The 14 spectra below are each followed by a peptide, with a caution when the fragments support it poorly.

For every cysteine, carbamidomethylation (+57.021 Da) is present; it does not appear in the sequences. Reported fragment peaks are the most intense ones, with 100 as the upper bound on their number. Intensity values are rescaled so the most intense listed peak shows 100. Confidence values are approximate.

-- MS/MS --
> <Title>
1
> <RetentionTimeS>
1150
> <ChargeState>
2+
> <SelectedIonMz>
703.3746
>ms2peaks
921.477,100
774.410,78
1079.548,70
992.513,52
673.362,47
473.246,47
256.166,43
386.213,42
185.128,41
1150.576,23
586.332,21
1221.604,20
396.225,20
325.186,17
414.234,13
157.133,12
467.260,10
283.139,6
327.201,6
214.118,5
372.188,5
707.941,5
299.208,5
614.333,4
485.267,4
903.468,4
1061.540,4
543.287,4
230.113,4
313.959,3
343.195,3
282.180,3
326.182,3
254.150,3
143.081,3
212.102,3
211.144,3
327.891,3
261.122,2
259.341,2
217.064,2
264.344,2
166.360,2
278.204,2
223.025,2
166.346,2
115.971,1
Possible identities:
1. LAAASAFTSLSPGGR, 99%
Formula: C61H100N18O20; Calculated monoisotopic mass: 1404.7361 Da; Precursor mass error: -1.1 ppm; Protein: Glutamine amidotransferase-like class 1 domain-containing protein 3, mitochondrial (GATD3, P0DPI2); Residues whose order the peaks leave open: L1-A2, P12-R15
Peak annotations: y4 = 386.213, y5 +S = 473.246, y6 +L = 586.332, y7 +S = 673.362, y8 +T = 774.410, y9 +F = 921.477, y10 +A = 992.513, y11 +S = 1079.548, y12 +A = 1150.576, b2 +LA = 185.128, b3 +A = 256.166, b4 +A = 327.201, b5 +S = 414.234, b6 +A = 485.267, y9-18 = 903.468, y11-18 = 1061.540, b5-18 = 396.225, b6-18 = 467.260, b7-18 = 614.333, a2 = 157.133, a4 = 299.208, int AA = 143.081, int PGG = 212.102, int AAA = 214.118, int AAS = 230.113

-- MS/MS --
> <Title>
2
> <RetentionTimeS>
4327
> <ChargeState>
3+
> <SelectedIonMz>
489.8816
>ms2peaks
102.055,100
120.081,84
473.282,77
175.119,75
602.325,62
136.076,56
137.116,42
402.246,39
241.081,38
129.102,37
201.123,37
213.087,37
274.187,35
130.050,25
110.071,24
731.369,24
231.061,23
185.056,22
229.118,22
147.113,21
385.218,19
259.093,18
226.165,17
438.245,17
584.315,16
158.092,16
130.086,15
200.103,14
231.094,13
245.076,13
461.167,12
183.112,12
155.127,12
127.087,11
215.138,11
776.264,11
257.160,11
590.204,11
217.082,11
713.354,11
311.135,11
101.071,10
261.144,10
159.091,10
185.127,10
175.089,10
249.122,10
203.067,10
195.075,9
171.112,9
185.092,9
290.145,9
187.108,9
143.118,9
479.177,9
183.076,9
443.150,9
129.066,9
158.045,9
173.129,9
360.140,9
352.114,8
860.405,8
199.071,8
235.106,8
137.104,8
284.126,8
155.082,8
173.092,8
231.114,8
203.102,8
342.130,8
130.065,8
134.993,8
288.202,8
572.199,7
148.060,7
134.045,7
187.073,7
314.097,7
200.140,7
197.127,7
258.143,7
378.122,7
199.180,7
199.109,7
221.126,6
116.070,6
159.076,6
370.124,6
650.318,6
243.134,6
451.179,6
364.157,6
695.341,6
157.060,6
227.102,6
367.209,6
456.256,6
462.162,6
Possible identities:
1. N[Deamidated]DFTEEEEAQVR, 99%
Formula: C60H90N16O27; Calculated monoisotopic mass: 1466.6161 Da; Precursor mass error: +4.7 ppm; Protein: S-phase kinase-associated protein 1 (SKP1, P63208); Residues whose order the peaks leave open: N1-D2, F3-T4
Peak annotations: y1 +R = 175.119, y2 +V = 274.187, y3 +Q = 402.246, y4 +A = 473.282, y5 +E = 602.325, y6 +E = 731.369, y7 +E = 860.405, b2 +N[Deamidated]D = 231.061, b4 +FT = 479.177, y1-17 = 158.092, y2-17 = 257.160, y3-17 = 385.218, y4-17 = 456.256, y5-18 = 584.315, y6-18 = 713.354, b4-18 = 461.167, b5-18 = 590.204, a2 = 203.067, a4 = 451.179, int TEE-18 = 342.130, int TEE = 360.140, imm(Q) = 101.071, imm(E) = 102.055, imm(F) = 120.081

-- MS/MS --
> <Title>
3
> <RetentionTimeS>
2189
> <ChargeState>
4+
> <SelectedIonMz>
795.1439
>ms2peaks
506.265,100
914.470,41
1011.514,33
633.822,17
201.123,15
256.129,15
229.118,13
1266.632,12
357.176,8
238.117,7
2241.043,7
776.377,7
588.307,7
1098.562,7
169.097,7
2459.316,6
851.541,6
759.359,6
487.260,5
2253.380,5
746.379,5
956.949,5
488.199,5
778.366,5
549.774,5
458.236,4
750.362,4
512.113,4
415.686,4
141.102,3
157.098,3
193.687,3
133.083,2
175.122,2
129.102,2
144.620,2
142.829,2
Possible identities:
1. VESGDPSLHPPPSPGTPSATPASPPASATPSQR, 90%
Formula: C136H213N39O49; Calculated monoisotopic mass: 3176.5374 Da; Precursor mass error: +2.8 ppm; Protein: Taperin (TPRN, Q4KMQ1); Residues whose order the peaks leave open: V1-E2, S3-D5, P6-T16, P17-T20, P21-A22, P25-A26, S27-A28, P30-Q32
Peak annotations: y1 +R = 175.122, y4 +PSQ = 487.260, y5 +T = 588.307, y7 +SA = 746.379, y9 +PA = 914.470, y10 +P = 1011.514, y10^2 = 506.265, y11 +S = 1098.562, y11^2 = 549.774, y13 +PA = 1266.632, y13^2 = 633.822, b2 +VE = 229.118, b5 +SGD = 488.199, b16^2 = 778.366, a2 = 201.123, int PA-28 = 141.102, int PA = 169.097, int PGT-18 = 238.117, int PGT = 256.129, int TPSA = 357.176

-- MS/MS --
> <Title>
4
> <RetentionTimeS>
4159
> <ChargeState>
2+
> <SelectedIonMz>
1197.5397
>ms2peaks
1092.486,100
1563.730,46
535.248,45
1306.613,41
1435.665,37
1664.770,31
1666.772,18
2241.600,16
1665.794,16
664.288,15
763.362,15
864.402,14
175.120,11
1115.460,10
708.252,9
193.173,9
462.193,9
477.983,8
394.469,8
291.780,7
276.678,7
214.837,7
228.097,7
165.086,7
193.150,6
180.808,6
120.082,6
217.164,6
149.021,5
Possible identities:
1. FSSSASYTGAETLGGNTVESTGDR, 90%
Formula: C98H152N28O42; Calculated monoisotopic mass: 2393.0619 Da; Precursor mass error: +1.2 ppm; Protein: Tumor necrosis factor receptor superfamily member 27 (EDA2R, Q9HAV5); Residues whose order the peaks leave open: F1-Y7, G9-A10, T12-L13, G14-N16, S20-D23
Peak annotations: y1 +R = 175.120, y5 = 535.248, y6 +E = 664.288, y7 +V = 763.362, y8 +T = 864.402, y11 +GGN = 1092.486, y13 +TL = 1306.613, y14 +E = 1435.665, y16 +GA = 1563.730, y17 +T = 1664.770, b5-18 = 462.193, imm(F) = 120.082

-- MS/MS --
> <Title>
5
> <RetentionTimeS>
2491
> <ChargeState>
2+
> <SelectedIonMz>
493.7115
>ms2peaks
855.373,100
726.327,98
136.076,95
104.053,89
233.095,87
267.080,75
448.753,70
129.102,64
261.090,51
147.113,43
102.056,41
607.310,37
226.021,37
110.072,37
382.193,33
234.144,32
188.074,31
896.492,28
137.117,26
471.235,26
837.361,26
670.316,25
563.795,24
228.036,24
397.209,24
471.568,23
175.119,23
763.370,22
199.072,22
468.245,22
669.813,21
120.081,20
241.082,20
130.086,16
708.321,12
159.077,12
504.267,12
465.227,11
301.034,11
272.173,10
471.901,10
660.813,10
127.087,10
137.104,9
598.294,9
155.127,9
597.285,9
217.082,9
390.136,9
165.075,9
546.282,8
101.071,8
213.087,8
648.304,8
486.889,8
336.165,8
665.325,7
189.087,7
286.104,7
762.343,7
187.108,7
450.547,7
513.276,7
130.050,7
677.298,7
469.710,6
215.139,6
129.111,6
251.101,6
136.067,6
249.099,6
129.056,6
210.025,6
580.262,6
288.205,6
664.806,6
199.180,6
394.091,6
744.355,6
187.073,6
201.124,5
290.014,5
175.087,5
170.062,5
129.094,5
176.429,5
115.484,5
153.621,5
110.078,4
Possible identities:
1. MEEEAYSK, 99%
Formula: C41H63N9O17S; Calculated monoisotopic mass: 985.4063 Da; Precursor mass error: +2.2 ppm; Protein: Inositol 1,4,5-triphosphate receptor associated 1 (IRAG1, Q9Y6F6); Residues whose order the peaks leave open: none
Peak annotations: y1 +K = 147.113, y2 +S = 234.144, y3 +Y = 397.209, y4 +A = 468.245, y5 +E = 597.285, y6 +E = 726.327, y7 +E = 855.373, b2 +ME = 261.090, b3 +E = 390.136, y1-18 = 129.102, y1-17 = 130.086, y5-17 = 580.262, y6-18 = 708.321, y7-18 = 837.361, a2 = 233.095, imm(E) = 102.056, imm(M) = 104.053, imm(Y) = 136.076

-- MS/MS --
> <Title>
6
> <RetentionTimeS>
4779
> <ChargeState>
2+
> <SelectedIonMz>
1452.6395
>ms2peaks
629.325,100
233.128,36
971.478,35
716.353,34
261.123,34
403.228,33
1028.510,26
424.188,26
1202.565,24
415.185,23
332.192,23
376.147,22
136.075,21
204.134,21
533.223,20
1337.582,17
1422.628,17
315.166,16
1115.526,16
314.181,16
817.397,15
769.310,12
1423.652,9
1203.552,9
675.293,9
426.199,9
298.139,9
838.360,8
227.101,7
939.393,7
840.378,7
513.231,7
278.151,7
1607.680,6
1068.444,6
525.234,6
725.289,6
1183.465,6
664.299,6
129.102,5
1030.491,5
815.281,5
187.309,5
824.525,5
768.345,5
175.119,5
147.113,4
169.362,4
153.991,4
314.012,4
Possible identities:
1. LGEDPYYTEN[Deamidated]GGGQGYSSGPGTSPEAQGK, 80%
2. LGEDPYYTENGGGQGYSSGPGTSPEAQGK with an M+1 precursor, 15%
Protein: Hematopoietic progenitor cell antigen CD34 (CD34, P28906)
Peak annotations, assuming the first: y1 +K = 147.113, y2 +G = 204.134, y3 +Q = 332.192, y4 +A = 403.228, y6 +PE = 629.325, y7 +S = 716.353, y8 +T = 817.397, y10 +PG = 971.478, y11 +G = 1028.510, y12 +S = 1115.526, y13 +S = 1202.565, y15 +GY = 1422.628, b4 = 415.185, b6 +PY = 675.293, b7 +Y = 838.360, b8 +T = 939.393, b9 +E = 1068.444, b10 +N[Deamidated] = 1183.465, y1-18 = 129.102, y3-18 = 314.181, y3-17 = 315.166, int PE = 227.101, int PY-28 = 233.128, int PY = 261.123, int PEA = 298.139, int DPY = 376.147, int PYY = 424.188, int PEAQ = 426.199, int PYYT = 525.234, imm(Y) = 136.075

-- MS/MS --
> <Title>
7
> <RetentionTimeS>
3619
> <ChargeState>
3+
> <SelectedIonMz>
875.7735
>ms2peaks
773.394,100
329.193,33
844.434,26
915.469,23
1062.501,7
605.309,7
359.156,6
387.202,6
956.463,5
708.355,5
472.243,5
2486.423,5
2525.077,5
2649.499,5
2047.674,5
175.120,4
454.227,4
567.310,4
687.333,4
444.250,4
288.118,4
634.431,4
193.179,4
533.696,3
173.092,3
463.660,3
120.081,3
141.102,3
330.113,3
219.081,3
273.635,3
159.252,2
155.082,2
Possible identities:
1. ATEGILFFNLELSQM[Oxidation]AAPAFEPGR, 90%
Formula: C119H181N29O36S; Calculated monoisotopic mass: 2624.2945 Da; Precursor mass error: +1.6 ppm; Protein: Exosome complex component RRP45 (EXOSC9, Q06265); Residues whose order the peaks leave open: A1-T2, E3-G4, L6-Q14, P18-A19, F20-E21, P22-G23
Peak annotations: y1 +R = 175.120, y3 +PG = 329.193, y5 +FE = 605.309, y7 +PA = 773.394, y7^2 = 387.202, y8 +A = 844.434, y9 +A = 915.469, y10 +M[Oxidation] = 1062.501, b2 +AT = 173.092, b4 +EG = 359.156, b5 +I = 472.243, y13-17^2 = 687.333, b2-18 = 155.082, b5-18 = 454.227, b6-18 = 567.310, int M[Oxidation]A = 219.081, int TEG = 288.118, imm(F) = 120.081

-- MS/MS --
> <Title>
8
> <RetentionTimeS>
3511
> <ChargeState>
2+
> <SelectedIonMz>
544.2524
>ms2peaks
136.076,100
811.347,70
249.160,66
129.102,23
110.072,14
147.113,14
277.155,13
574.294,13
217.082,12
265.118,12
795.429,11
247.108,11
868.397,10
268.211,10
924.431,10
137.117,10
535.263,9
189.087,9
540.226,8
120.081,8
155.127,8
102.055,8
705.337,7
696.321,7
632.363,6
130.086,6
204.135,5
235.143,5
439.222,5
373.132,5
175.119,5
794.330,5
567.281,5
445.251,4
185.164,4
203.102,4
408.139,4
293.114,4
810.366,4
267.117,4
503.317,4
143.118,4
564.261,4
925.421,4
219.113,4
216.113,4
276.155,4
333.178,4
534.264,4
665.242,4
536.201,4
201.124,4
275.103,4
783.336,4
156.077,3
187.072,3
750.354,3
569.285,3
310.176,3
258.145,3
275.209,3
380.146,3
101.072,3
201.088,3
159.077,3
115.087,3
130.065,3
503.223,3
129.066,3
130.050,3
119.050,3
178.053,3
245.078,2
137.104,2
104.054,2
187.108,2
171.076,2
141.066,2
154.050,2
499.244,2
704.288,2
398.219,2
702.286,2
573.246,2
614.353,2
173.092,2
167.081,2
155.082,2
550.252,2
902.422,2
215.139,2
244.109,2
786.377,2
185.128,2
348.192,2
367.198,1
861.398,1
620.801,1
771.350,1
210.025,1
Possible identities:
1. YIN[Deamidated]EQYEK, 99%
Formula: C49H70N10O18; Calculated monoisotopic mass: 1086.4870 Da; Precursor mass error: +3.0 ppm; Protein: Neuronal-specific septin-3 (SEPTIN3, Q9UH03); Residues whose order the peaks leave open: none
Peak annotations: y1 +K = 147.113, y2 +E = 276.155, y3 +Y = 439.222, y4 +Q = 567.281, y5 +E = 696.321, y6 +N[Deamidated] = 811.347, y7 +I = 924.431, b2 +YI = 277.155, y1-18 = 129.102, y1-17 = 130.086, y2-18 = 258.145, y4-17 = 550.252, b6-18 = 794.330, a2 = 249.160, int N[Deamidated]E-28 = 217.082, int N[Deamidated]E = 245.078, int YE-28 = 265.118, int YE-18 = 275.103, int YE = 293.114, int N[Deamidated]EQY = 536.201, imm(Q) = 101.072, imm(E) = 102.055, imm(Y) = 136.076

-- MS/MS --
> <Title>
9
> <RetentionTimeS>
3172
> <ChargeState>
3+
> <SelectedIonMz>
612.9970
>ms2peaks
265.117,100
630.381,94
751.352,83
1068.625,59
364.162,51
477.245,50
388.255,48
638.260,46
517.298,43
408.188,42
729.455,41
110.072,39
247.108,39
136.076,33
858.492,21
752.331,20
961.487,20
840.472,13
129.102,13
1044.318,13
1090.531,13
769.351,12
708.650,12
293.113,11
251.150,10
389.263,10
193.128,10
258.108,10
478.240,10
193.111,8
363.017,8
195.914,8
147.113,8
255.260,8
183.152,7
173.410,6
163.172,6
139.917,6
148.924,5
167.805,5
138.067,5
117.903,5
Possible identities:
1. EYPEHLPLEVLEAGIK, 99%
Formula: C85H133N19O26; Calculated monoisotopic mass: 1835.9669 Da; Precursor mass error: +1.2 ppm; Protein: DIS3-like exonuclease 1 (DIS3L, Q8TF46); Residues whose order the peaks leave open: E1-Y2, P3-L6, P7-L8, A13-I15
Peak annotations: y1 +K = 147.113, y4 +AGI = 388.255, y5 +E = 517.298, y6 +L = 630.381, y7 +V = 729.455, y8 +E = 858.492, y10 +PL = 1068.625, b2 +EY = 293.113, b6 = 769.351, y1-18 = 129.102, b5-18 = 638.260, a2 = 265.117, int HL = 251.150, int EAG = 258.108, int PEH = 364.162, int PEHL = 477.245, imm(H) = 110.072, imm(Y) = 136.076

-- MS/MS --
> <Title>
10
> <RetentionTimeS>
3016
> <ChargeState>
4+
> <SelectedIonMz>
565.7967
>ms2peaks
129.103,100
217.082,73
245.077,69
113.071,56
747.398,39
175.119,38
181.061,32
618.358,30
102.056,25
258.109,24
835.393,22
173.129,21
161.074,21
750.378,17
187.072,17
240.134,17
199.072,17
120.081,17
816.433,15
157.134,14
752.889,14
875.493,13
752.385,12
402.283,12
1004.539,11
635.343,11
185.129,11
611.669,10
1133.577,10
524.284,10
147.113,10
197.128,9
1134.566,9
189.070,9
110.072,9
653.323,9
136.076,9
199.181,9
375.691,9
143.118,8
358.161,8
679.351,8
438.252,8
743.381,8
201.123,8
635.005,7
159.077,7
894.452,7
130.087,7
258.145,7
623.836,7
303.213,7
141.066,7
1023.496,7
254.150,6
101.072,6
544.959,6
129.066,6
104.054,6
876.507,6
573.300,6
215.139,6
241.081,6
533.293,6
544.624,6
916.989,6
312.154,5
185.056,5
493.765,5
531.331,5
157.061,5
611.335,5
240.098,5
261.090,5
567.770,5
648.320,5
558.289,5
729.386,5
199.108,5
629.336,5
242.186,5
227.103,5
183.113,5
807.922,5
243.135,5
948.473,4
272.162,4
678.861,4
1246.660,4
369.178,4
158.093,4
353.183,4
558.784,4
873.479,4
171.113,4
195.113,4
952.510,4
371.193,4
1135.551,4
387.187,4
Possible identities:
1. DELASLKEQLEEKESEVKR, 99%
Formula: C95H162N26O37; Calculated monoisotopic mass: 2259.1594 Da; Precursor mass error: -0.8 ppm; Protein: Liprin-beta-1 (PPFIBP1, Q86W92); Residues whose order the peaks leave open: D1-E2, S5-L6, E8-Q9
Peak annotations: y1 +R = 175.119, y2 +K = 303.213, y3 +V = 402.283, y4 +E = 531.331, y5 +S = 618.358, y6 +E = 747.398, y7 +K = 875.493, y7^2 = 438.252, y8 +E = 1004.539, y9 +E = 1133.577, y10 +L = 1246.660, y10^2 = 623.836, y12^2 +EQ = 752.385, y13^2 +K = 816.433, y13^3 = 544.624, y15^3 +SL = 611.335, y16^3 +A = 635.005, b2 +DE = 245.077, b3 +L = 358.161, b17^3 = 653.323, y1-17 = 158.093, y6-18 = 729.386, y8-18^2 = 493.765, y9-18^2 = 558.289, y9-17^2 = 558.784, y11-18^2 = 678.861, y11-17^2 = 679.351, y12-18^2 = 743.381, y13-17^2 = 807.922, a2 = 217.082, int LAS-18 = 254.150, int LAS = 272.162, int EQL-18 = 353.183, int EEK-18 = 369.178, int EQL = 371.193, int EEK = 387.187, imm(Q) = 101.072, imm(E) = 102.056, y13^3+i = 544.959, y15^3+i = 611.669, y16^3+i = 635.343, y12^2+i = 752.889

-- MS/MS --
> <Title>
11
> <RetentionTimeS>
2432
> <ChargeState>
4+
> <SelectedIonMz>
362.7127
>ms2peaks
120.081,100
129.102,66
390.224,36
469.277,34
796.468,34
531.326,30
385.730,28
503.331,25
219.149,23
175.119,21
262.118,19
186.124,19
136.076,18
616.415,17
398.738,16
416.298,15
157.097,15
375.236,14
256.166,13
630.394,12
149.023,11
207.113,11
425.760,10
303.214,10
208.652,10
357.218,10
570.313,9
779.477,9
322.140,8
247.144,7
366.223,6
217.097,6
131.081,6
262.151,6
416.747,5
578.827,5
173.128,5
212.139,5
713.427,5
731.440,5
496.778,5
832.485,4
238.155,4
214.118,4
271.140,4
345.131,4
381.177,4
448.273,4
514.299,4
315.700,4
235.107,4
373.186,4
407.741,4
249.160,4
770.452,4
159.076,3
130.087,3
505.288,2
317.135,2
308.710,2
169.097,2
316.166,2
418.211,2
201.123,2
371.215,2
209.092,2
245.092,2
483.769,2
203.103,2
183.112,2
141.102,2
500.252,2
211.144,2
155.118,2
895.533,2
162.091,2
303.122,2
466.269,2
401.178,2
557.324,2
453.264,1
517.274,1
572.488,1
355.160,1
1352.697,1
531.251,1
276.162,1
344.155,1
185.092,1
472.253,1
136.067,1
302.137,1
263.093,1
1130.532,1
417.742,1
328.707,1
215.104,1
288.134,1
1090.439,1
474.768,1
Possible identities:
1. GVVFNVTTVDLKR, 99%
Formula: C65H110N18O19; Calculated monoisotopic mass: 1446.8195 Da; Precursor mass error: +1.5 ppm; Protein: Chloride intracellular channel protein 5 (CLIC5, Q9NZA1); Residues whose order the peaks leave open: G1-V2, F4-N5
Peak annotations: y1 +R = 175.119, y2 +K = 303.214, y3 +L = 416.298, y3^2 = 208.652, y4 +D = 531.326, y5 +V = 630.394, y5^2 = 315.700, y6 +T = 731.440, y6^2 = 366.223, y7 +T = 832.485, y7^2 = 416.747, b2 +GV = 157.097, b3 +V = 256.166, b5 +FN = 517.274, y4-17 = 514.299, y6-18 = 713.427, y6-18^2 = 357.218, y7-18^2 = 407.741, b3-18 = 238.155, b5-17 = 500.252, a2 = 129.102, int VT-28 = 173.128, int VT-18 = 183.112, int TT-18 = 185.092, int NV-28 = 186.124, int VT = 201.123, int TT = 203.103, int NV = 214.118, int VD = 215.104, int VF-28 = 219.149, int VF = 247.144, int FN = 262.118, imm(F) = 120.081

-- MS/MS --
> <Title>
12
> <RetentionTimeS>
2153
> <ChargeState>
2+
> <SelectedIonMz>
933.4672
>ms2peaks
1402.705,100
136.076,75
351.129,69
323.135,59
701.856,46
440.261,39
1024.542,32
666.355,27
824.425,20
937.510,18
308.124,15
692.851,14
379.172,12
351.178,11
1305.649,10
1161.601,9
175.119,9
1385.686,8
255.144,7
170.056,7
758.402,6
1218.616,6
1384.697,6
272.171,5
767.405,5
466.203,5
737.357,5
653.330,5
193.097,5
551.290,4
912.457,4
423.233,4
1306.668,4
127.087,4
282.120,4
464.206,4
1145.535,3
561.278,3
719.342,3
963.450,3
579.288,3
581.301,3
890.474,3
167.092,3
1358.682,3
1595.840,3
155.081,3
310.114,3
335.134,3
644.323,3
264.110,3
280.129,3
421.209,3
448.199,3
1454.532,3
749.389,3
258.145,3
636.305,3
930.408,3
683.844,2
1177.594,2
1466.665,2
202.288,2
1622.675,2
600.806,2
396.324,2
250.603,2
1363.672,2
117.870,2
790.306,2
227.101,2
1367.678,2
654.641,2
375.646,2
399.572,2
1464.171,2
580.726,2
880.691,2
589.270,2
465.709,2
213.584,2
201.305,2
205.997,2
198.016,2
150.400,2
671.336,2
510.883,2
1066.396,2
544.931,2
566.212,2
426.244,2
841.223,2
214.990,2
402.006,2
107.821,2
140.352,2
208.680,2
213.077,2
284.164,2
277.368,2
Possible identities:
1. [Carbamyl]-SGYIPSGHSLGTPEPAPR, 99%
Formula: C81H124N24O27; Calculated monoisotopic mass: 1864.9068 Da; Precursor mass error: +7.0 ppm; Protein: Tensin-1 (TNS1, Q9HBL0); Residues whose order the peaks leave open: S1-Y3, P13-E14, P15-A16
Peak annotations: y1 +R = 175.119, y2 +P = 272.171, y4 +PA = 440.261, y6 +PE = 666.355, y7 +T = 767.405, y8 +G = 824.425, y9 +L = 937.510, y10 +S = 1024.542, y11 +H = 1161.601, y11^2 = 581.301, y12 +G = 1218.616, y13 +S = 1305.649, y13^2 = 653.330, y14 +P = 1402.705, y14^2 = 701.856, y15^2 +I = 758.402, b3 +[Carbamyl]-SGY = 351.129, y2-17 = 255.144, y4-17 = 423.233, y5-18 = 551.290, y7-18 = 749.389, y12-18^2 = 600.806, y13-18^2 = 644.323, y14-18 = 1384.697, y14-17 = 1385.686, y14-18^2 = 692.851, b2-18 = 170.056, a3 = 323.135, int PE = 227.101, int SLG = 258.145, int SGH-18 = 264.110, int SGH = 282.120, int PSGH = 379.172, int PSGHS = 466.203, int PSGHSL = 579.288, imm(Y) = 136.076

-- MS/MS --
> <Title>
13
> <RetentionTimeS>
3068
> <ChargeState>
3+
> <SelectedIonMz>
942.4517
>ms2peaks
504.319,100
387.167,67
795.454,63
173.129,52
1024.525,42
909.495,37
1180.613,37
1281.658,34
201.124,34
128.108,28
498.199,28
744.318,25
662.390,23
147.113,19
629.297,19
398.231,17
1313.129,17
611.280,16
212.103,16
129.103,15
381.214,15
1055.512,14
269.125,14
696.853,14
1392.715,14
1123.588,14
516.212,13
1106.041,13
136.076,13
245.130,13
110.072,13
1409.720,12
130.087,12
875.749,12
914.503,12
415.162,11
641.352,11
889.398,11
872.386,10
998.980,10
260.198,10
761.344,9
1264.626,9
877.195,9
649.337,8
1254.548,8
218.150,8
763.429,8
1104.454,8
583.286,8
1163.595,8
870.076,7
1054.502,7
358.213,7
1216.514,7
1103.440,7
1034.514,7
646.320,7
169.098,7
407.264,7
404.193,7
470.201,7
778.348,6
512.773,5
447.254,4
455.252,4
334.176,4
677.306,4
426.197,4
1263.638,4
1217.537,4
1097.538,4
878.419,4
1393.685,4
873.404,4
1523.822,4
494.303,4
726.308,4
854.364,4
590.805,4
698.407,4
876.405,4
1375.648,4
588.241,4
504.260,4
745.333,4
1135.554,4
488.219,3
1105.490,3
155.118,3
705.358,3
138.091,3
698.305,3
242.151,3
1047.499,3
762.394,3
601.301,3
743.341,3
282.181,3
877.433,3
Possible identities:
1. [Acetyl]-TTPTGWTLDQCIQTGVDNPGHPFIK, 90%
Formula: C125H189N33O40S; Calculated monoisotopic mass: 2824.3490 Da; Precursor mass error: -5.6 ppm; Protein: Creatine kinase U-type, mitochondrial (CKMT1A, P12532); Residues whose order the peaks leave open: T1-I12, G20-H21
Peak annotations: y1 +K = 147.113, y2 +I = 260.198, y3 +F = 407.264, y4 +P = 504.319, y6 +GH = 698.407, y7 +P = 795.454, y7^2 = 398.231, y8 +N = 909.495, y8^2 = 455.252, y9 +D = 1024.525, y10 +V = 1123.588, y11 +G = 1180.613, y11^2 = 590.805, y12 +T = 1281.658, y13 +Q = 1409.720, y13^2 = 705.358, y1-18 = 129.103, y1-17 = 130.087, y11-17 = 1163.595, y12-18 = 1263.638, y12-17 = 1264.626, y13-17^2 = 696.853, int NPG = 269.125, int PFI = 358.213, int VDNP = 426.197, imm(H) = 110.072

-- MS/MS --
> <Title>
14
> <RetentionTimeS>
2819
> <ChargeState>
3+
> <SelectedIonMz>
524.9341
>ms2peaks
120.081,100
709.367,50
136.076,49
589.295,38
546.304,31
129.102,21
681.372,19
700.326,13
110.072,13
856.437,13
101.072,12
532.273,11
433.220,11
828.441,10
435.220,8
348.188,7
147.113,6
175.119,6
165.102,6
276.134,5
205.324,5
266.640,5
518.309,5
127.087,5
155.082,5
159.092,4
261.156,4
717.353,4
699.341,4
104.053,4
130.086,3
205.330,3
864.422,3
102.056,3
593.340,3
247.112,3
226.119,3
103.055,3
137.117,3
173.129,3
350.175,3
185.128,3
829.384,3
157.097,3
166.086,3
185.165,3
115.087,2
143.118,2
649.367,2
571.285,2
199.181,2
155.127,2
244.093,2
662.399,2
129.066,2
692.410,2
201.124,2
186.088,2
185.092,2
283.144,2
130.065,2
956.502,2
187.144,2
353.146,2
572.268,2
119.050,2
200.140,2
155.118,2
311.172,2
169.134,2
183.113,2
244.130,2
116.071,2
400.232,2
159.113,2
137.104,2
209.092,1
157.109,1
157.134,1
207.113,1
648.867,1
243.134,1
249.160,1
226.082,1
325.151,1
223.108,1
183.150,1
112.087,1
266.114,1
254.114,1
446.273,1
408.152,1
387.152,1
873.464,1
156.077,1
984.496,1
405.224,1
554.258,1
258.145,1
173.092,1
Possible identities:
1. RFELYFQGPSSNK, 99%
Formula: C72H105N19O21; Calculated monoisotopic mass: 1571.7732 Da; Precursor mass error: +4.6 ppm; Protein: DNA replication licensing factor MCM7 (MCM7, P33993); Residues whose order the peaks leave open: R1-E3
Peak annotations: y1 +K = 147.113, y2 +N = 261.156, y3 +S = 348.188, y4 +S = 435.220, y5 +P = 532.273, y5^2 = 266.640, y6 +G = 589.295, y7 +Q = 717.353, y8 +F = 864.422, b3 +RFE = 433.220, b4 +L = 546.304, b5 +Y = 709.367, b6 +F = 856.437, b7 +Q = 984.496, y1-18 = 129.102, y1-17 = 130.086, y2-17 = 244.130, y3-17^2 = 166.086, y6-18 = 571.285, y6-17 = 572.268, y7-18 = 699.341, y7-17 = 700.326, y7-18^2 = 350.175, a3 = 405.224, a4 = 518.309, a5 = 681.372, a6 = 828.441, a7 = 956.502, int GP-28 = 127.087, int GP = 155.082, int PS-28 = 157.097, int PS = 185.092, int QG = 186.088, int EL = 243.134, int FQ = 276.134, imm(Q) = 101.072, imm(E) = 102.056, imm(R-17) = 112.087, imm(F) = 120.081, imm(Y) = 136.076

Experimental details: organism=Homo sapiens. Proteolysis was carried out with trypsin. Precursors were fragmented using HCD.